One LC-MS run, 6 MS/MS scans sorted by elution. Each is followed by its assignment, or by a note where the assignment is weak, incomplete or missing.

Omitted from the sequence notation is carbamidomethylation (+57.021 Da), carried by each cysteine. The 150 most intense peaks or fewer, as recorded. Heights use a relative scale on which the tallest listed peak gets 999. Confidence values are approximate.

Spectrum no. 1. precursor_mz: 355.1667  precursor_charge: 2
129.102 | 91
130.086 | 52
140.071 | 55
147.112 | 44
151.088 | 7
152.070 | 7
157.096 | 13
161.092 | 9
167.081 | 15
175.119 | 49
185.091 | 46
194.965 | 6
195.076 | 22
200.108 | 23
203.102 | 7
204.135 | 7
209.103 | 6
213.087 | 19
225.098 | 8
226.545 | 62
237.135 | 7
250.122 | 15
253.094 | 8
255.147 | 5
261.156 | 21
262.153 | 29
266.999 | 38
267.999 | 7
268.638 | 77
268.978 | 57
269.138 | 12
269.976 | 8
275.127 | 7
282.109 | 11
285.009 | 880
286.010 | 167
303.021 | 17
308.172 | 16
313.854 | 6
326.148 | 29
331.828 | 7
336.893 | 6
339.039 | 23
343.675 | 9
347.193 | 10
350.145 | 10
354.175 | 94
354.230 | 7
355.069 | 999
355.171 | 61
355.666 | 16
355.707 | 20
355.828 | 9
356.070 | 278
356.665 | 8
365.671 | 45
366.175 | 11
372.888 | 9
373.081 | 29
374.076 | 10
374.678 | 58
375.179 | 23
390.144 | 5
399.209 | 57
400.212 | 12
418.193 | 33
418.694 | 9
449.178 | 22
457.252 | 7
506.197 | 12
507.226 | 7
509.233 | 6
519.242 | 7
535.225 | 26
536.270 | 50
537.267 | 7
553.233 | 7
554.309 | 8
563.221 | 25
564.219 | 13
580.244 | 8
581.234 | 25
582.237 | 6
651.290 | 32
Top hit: none found
Measured neutral mass: 708.319 Da

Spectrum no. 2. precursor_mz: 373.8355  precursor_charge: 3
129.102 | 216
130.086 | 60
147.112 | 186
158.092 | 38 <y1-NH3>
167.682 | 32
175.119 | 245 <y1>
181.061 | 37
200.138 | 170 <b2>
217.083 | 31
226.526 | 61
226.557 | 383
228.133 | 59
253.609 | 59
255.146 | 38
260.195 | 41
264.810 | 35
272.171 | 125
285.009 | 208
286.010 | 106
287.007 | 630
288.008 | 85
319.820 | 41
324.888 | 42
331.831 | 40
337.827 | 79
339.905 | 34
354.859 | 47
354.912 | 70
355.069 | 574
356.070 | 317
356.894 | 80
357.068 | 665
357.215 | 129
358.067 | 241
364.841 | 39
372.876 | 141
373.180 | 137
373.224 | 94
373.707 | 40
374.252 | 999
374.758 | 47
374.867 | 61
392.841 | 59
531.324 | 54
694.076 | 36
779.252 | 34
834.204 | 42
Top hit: KADDQEEER (prob. 40%); alternatively another sequence or form (prob. 60%)
Measured neutral mass: 1118.485 Da

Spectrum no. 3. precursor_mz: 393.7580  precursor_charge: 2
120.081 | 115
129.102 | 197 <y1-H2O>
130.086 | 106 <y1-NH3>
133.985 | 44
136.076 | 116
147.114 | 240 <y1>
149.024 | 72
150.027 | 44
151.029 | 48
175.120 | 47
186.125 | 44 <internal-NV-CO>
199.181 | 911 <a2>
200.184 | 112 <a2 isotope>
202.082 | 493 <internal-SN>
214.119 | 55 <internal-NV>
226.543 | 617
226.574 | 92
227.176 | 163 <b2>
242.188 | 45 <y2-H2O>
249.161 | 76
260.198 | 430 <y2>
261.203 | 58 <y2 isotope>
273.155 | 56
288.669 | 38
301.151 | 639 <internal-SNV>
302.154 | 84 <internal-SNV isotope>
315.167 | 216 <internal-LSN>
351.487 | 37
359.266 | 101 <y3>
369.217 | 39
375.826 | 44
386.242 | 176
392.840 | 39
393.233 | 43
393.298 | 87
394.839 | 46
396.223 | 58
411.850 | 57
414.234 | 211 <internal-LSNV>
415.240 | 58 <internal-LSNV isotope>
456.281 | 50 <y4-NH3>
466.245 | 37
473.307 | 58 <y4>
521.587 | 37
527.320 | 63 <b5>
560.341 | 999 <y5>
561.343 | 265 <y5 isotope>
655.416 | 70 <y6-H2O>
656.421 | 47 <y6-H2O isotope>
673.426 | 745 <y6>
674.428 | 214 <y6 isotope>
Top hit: ILSNVLK (prob. 98%)
Theoretical neutral mass: 785.5011 Da
Backbone bonds with an ion: 6 of 6
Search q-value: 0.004
Measured neutral mass: 785.501 Da
Stretches of unproven order: none

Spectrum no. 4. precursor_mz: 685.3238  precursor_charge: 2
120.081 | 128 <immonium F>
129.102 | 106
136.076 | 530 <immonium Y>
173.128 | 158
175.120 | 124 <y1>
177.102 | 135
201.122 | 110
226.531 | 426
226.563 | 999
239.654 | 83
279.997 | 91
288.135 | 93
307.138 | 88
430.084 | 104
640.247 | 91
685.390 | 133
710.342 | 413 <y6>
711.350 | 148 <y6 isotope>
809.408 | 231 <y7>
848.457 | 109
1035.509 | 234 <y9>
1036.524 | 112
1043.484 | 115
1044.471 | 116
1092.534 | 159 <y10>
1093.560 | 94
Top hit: GGYGPEVSDVFSR (prob. 90%)
Theoretical neutral mass: 1368.6310 Da
Backbone bonds with an ion: 5 of 12
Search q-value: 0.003
Measured neutral mass: 1368.633 Da
Stretches of unproven order: G1-Y3, P5-E6, S8-S12

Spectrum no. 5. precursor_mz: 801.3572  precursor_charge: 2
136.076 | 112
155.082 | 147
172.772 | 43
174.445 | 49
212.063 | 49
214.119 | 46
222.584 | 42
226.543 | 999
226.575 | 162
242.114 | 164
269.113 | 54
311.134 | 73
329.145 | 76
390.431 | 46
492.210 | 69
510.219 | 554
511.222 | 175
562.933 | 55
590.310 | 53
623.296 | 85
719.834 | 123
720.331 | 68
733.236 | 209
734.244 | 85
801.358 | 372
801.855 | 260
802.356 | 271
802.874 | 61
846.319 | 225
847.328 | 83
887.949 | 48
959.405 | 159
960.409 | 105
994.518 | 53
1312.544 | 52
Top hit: no confident match
Measured neutral mass: 1600.700 Da

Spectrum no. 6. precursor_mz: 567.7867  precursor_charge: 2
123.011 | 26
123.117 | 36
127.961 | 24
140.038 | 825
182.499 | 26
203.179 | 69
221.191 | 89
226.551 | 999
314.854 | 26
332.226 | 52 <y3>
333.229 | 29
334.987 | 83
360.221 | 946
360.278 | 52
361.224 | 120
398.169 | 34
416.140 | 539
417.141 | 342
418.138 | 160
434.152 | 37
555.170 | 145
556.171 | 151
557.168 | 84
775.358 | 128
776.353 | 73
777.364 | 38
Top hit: EEKAEESGKK (prob. 30%); alternatively another sequence or form (prob. 70%)
Measured neutral mass: 1133.559 Da

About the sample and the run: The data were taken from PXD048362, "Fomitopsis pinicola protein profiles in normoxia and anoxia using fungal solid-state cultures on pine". Sample origin: Fomitopsis pinicola. Proteolysis was carried out with trypsin. The spectra were recorded on Orbitrap Exploris 480.